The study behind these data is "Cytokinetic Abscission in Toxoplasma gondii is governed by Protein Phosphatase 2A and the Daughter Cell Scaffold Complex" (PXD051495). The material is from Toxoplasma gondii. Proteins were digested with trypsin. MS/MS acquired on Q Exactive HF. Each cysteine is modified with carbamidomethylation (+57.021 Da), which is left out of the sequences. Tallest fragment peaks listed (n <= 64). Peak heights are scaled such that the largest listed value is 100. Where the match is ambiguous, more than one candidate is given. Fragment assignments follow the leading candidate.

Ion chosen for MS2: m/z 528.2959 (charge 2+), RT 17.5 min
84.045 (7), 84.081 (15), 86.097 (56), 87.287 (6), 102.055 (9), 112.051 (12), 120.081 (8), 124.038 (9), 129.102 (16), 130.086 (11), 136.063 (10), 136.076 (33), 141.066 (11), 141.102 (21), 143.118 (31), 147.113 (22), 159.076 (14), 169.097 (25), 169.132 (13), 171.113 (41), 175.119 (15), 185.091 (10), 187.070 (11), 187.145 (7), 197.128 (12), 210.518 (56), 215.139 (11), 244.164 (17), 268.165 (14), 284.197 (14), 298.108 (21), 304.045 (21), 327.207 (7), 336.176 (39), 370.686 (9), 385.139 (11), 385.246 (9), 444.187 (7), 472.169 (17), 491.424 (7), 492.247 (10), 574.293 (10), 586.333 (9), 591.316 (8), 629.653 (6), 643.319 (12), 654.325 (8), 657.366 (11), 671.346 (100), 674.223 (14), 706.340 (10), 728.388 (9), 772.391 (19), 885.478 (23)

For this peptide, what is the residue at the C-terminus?
Arginine (R)

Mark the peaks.
175.119,y1+
574.293,y5+
671.346,y6+
336.176,y6++
772.391,y7+
885.478,y8+
171.113,b2+
284.197,b3+
385.246,b4+
654.325,y6-NH3+
143.118,a2+
84.045,immonium E-H2O
86.097,immonium L/I
102.055,immonium E

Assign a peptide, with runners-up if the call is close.
1. AVLTPAAQER, probability 99%

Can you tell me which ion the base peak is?
m/z 671.346 is y6+: the last 6 residues (PAAQER), charge 1+.